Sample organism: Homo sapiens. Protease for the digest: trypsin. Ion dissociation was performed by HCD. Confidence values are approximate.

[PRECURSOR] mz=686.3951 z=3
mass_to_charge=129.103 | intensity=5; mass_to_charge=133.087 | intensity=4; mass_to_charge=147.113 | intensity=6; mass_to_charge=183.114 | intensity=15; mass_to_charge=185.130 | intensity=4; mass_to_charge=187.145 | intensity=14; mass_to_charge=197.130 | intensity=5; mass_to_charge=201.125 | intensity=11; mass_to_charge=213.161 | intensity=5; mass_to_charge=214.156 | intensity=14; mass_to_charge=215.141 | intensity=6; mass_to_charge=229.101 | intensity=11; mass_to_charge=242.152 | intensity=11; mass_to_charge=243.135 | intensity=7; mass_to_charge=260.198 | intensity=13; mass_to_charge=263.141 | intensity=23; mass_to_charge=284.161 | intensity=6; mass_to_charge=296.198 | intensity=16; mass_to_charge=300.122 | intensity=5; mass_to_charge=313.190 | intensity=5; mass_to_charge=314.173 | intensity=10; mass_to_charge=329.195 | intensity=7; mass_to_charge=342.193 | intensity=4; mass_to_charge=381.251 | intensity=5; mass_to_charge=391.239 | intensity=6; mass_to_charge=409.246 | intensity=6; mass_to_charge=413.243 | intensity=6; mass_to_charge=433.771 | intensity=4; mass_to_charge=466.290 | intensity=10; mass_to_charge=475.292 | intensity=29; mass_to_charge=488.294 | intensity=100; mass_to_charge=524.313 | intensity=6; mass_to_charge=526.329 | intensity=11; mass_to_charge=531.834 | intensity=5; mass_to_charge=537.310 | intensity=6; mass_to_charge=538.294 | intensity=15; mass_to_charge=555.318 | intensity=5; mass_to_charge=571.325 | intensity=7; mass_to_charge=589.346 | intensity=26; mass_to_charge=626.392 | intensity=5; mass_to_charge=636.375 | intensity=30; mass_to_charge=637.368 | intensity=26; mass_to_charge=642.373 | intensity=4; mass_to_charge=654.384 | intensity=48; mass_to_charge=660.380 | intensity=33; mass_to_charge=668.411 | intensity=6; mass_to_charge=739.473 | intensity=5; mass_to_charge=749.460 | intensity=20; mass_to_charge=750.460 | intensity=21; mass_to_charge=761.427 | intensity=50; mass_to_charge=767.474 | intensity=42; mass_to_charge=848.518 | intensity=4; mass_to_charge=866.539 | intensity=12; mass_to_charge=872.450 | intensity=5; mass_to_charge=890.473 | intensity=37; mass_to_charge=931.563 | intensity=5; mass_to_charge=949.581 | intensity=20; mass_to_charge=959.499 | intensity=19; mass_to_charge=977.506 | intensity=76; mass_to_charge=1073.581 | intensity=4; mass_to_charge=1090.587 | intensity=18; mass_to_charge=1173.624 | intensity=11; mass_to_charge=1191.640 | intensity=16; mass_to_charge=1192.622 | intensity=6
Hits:
1) QLALEVIVTLSETATPMLK (confident)
Monoisotopic mass: 2056.1490 Da
Share of listed intensity explained: 82%
Protein match: Ran-binding protein 6 (RANBP6, O60518)
Protein positions: 285-303
Precursor neutral mass: 2056.163 Da
Order taken from the database: Q1-L2, L4-E5
Assigned peaks:
mass_to_charge=129.103 | intensity=5 | label=y1-H2O; mass_to_charge=133.087 | intensity=4 | label=none; mass_to_charge=147.113 | intensity=6 | label=y1; mass_to_charge=183.114 | intensity=15 | label=int. VT-H2O; mass_to_charge=185.130 | intensity=4 | label=int. LA; mass_to_charge=187.145 | intensity=14 | label=int. TL-CO; mass_to_charge=197.130 | intensity=5 | label=int. TL-H2O; mass_to_charge=201.125 | intensity=11 | label=int. VT; mass_to_charge=213.161 | intensity=5 | label=int. VI; mass_to_charge=214.156 | intensity=14 | label=a2; mass_to_charge=215.141 | intensity=6 | label=int. TL; mass_to_charge=229.101 | intensity=11 | label=int. PM; mass_to_charge=242.152 | intensity=11 | label=b2; mass_to_charge=243.135 | intensity=7 | label=int. LE; mass_to_charge=260.198 | intensity=13 | label=y2; mass_to_charge=263.141 | intensity=23 | label=none; mass_to_charge=284.161 | intensity=6 | label=none; mass_to_charge=296.198 | intensity=16 | label=none; mass_to_charge=300.122 | intensity=5 | label=none; mass_to_charge=313.190 | intensity=5 | label=b3; mass_to_charge=314.173 | intensity=10 | label=int. ALE; mass_to_charge=329.195 | intensity=7 | label=none; mass_to_charge=342.193 | intensity=4 | label=none; mass_to_charge=381.251 | intensity=5 | label=none; mass_to_charge=391.239 | intensity=6 | label=y3; mass_to_charge=409.246 | intensity=6 | label=b4-NH3; mass_to_charge=413.243 | intensity=6 | label=int. ALEV; mass_to_charge=433.771 | intensity=4 | label=none; mass_to_charge=466.290 | intensity=10 | label=none; mass_to_charge=475.292 | intensity=29 | label=none; mass_to_charge=488.294 | intensity=100 | label=y4; mass_to_charge=524.313 | intensity=6 | label=none; mass_to_charge=526.329 | intensity=11 | label=none; mass_to_charge=531.834 | intensity=5 | label=none; mass_to_charge=537.310 | intensity=6 | label=b5-H2O; mass_to_charge=538.294 | intensity=15 | label=b5-NH3; mass_to_charge=555.318 | intensity=5 | label=b5; mass_to_charge=571.325 | intensity=7 | label=y5-H2O; mass_to_charge=589.346 | intensity=26 | label=y5; mass_to_charge=626.392 | intensity=5 | label=a6; mass_to_charge=636.375 | intensity=30 | label=b6-H2O; mass_to_charge=637.368 | intensity=26 | label=b6-NH3; mass_to_charge=642.373 | intensity=4 | label=y6-H2O; mass_to_charge=654.384 | intensity=48 | label=b6; mass_to_charge=660.380 | intensity=33 | label=y6; mass_to_charge=668.411 | intensity=6 | label=none; mass_to_charge=739.473 | intensity=5 | label=a7; mass_to_charge=749.460 | intensity=20 | label=b7-H2O; mass_to_charge=750.460 | intensity=21 | label=none; mass_to_charge=761.427 | intensity=50 | label=y7; mass_to_charge=767.474 | intensity=42 | label=b7; mass_to_charge=848.518 | intensity=4 | label=b8-H2O; mass_to_charge=866.539 | intensity=12 | label=b8; mass_to_charge=872.450 | intensity=5 | label=y8-H2O; mass_to_charge=890.473 | intensity=37 | label=y8; mass_to_charge=931.563 | intensity=5 | label=none; mass_to_charge=949.581 | intensity=20 | label=b9-H2O; mass_to_charge=959.499 | intensity=19 | label=y9-H2O; mass_to_charge=977.506 | intensity=76 | label=y9; mass_to_charge=1073.581 | intensity=4 | label=none; mass_to_charge=1090.587 | intensity=18 | label=y10; mass_to_charge=1173.624 | intensity=11 | label=y11-H2O; mass_to_charge=1191.640 | intensity=16 | label=y11; mass_to_charge=1192.622 | intensity=6 | label=none